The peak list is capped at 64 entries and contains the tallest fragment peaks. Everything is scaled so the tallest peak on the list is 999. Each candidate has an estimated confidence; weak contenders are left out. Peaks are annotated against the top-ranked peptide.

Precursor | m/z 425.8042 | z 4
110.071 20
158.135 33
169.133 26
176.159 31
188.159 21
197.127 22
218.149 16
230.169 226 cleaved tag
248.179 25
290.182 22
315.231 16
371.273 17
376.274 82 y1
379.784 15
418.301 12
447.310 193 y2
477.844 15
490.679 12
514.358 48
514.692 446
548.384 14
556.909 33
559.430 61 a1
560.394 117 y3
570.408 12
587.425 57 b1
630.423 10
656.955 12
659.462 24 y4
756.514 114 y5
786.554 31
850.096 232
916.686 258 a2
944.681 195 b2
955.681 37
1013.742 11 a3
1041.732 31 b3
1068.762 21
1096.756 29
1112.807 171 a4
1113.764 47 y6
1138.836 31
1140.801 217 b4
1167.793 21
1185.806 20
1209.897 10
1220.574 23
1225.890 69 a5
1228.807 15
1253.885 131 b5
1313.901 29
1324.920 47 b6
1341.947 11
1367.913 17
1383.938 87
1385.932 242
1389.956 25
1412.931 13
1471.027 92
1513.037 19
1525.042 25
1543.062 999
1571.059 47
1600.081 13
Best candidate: [TMT6plex]-K[TMT6plex]K[TMT6plex]PVIAK[TMT6plex]
How sure: very strong, 99%
Modifications: a TMT 6/10/11-plex tag on the N-terminus, a TMT 6/10/11-plex tag on K1, a TMT 6/10/11-plex tag on K2 and a TMT 6/10/11-plex tag on K7
Calculated monoisotopic mass: 1699.1895 Da
Matched intensity: 41%
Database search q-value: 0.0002
Order taken from the database: none

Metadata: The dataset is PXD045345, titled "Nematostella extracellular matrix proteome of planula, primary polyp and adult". The sample originates from Nematostella vectensis. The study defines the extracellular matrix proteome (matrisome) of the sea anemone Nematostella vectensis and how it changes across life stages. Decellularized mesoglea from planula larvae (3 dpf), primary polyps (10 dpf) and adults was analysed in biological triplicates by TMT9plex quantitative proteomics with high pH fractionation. Mesoglea decellularized with N-lauryl-sarcosinate and water washes; proteins solubilized in 1 M DTT at 90 °C, TCA precipitated, SP3 trypsin digestion, TMT10plex labelling pooled as TMT9plex, offline high pH RP fractionation, LC-MS/MS on Q Exactive. Recorded for this sample: material: decellularized mesoglea (extracellular matrix). The peptides result from digestion with trypsin. Run on Q Exactive.